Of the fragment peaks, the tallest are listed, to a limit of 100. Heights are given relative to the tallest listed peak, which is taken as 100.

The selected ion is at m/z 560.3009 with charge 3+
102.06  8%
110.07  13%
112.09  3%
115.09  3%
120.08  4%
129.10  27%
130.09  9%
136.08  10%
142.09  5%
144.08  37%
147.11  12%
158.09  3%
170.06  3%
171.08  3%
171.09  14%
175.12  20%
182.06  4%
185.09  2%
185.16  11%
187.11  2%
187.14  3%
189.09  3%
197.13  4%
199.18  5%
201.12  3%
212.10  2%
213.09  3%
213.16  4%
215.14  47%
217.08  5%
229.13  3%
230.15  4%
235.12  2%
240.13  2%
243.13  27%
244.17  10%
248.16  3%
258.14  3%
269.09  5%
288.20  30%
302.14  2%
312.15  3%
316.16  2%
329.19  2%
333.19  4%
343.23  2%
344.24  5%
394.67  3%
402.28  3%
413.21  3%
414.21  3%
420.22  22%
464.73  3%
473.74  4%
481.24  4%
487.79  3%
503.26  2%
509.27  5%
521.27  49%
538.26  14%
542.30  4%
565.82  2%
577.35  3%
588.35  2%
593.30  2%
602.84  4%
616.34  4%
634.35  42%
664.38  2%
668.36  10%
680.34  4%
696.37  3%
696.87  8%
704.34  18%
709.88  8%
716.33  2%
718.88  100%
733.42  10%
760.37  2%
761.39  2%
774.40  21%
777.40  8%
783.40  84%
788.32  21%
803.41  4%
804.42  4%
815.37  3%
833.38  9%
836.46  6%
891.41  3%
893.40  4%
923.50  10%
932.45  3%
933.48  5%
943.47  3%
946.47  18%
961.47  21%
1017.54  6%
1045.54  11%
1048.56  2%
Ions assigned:
mz,ion
175.12,y1 +R
333.19,y3 +SA
420.22,y4 +S
521.27,y5 +T
634.35,y6 +L
733.42,y7 +V
1048.56,y9 +EK[Carboxymethyl]
602.84,y10^2 +R
668.36,y11^2 +M
718.88,y12^2 +T
783.40,y13^2 +E
243.13,b2 +IE
316.16,b5^2 +TMR
760.37,b6 +E
946.47,b7 +K[Carboxymethyl]
473.74,b7^2
1045.54,b8 +V
158.09,y1-NH3
229.13,y2-NH3
503.26,y5-H2O
616.34,y6-H2O
709.88,y12-H2O^2
774.40,y13-H2O^2
464.73,b7-H2O^2
215.14,a2
1017.54,a8
171.08,int(TS-H2O)
185.16,int(VL-CO)
189.09,int(TS)
213.16,int(VL)
102.06,immonium E
112.09,immonium R-NH3
ID: IETMREK[Carboxymethyl]VLTSSAR, moderate, 75%

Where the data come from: Enzyme: trypsin. Instrument used: Q Exactive HF-X.